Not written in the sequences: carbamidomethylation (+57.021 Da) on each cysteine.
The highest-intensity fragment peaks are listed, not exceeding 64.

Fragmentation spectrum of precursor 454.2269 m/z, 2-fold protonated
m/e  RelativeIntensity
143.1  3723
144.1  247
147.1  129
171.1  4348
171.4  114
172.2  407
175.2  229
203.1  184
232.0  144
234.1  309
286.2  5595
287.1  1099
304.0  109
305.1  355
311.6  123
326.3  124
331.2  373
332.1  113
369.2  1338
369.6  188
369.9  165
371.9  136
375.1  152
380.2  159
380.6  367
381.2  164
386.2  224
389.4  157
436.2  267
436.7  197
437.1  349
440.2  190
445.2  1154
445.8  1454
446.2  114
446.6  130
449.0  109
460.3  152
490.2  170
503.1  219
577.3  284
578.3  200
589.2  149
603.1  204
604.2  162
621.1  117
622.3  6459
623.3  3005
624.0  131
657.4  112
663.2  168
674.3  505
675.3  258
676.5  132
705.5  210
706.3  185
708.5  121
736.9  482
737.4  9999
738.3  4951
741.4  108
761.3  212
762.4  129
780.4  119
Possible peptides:
  GIDPGYASK - 99%
Molecular formula: C40H62N10O14
Calculated mass: 906.4447 Da
Precursor mass error: -6.0 ppm
Matched intensity: 79%
Bond coverage: 5 of 8
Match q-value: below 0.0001
From protein: Acetohydroxy-acid reductoisomerase (AB1Y20_017061, A0AB34I7U5)
Protein's organism: Prymnesium parvum
Residues whose order the peaks leave open: G1-I2, P4-Y6
Identified fragments: 234.1 [y2], 305.1 [y3], 622.3 [y6], 737.4 [y7], 369.2 [y7 2+], 171.1 [b2], 286.2 [b3], 674.3 [b7], 761.3 [b8], 143.1 [a2], 445.2 [p-H2O 2+], 623.3 [y6 13C], 675.3 [b7 13C], 738.3 [y7 13C], 762.4 [b8 13C]

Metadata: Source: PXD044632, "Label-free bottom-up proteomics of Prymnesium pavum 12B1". The biological material was derived from Prymnesium parvum. The sample: strain: 12B1; material: lyophilized cell pellet; extract: tryptic peptides (urea/SDS lysate). Protease used: trypsin. Instrument: Orbitrap Fusion; fragmentation: CID. The fragment scans are low resolution (about ±0.5 m/z).